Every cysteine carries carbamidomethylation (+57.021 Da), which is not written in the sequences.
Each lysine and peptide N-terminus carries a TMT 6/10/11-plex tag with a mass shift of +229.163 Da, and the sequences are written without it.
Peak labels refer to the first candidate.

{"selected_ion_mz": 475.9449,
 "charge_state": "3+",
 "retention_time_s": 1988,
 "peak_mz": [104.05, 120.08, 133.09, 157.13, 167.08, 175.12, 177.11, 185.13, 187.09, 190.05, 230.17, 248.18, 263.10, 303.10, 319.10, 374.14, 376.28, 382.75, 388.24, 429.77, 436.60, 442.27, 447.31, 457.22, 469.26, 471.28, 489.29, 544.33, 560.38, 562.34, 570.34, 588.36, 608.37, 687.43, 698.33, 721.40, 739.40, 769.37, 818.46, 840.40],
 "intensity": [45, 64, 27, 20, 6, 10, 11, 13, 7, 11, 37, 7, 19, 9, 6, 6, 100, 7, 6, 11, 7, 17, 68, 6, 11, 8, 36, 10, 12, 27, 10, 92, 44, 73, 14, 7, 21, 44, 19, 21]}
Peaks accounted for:
104.05 imm(M)
230.17 whole tag
376.28 y1
388.24 b2
471.28 b3-H2O
489.29 b3
570.34 b4-H2O
588.36 b4
608.37 y3
687.43 b5
721.40 y4-H2O
739.40 y4
818.46 b6
Rank 1: SATVVMMTK [high]
Modified residues: only the fixed ones
Molecular formula: C56[13C]8H114N12[15N]2O17S2
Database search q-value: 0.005
Precursor neutral mass: 1424.813 Da

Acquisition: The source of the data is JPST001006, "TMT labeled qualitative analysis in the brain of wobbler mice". The sample under study is from Mus musculus. Cleaved with trypsin. The experiment used Q Exactive as its mass spectrometer.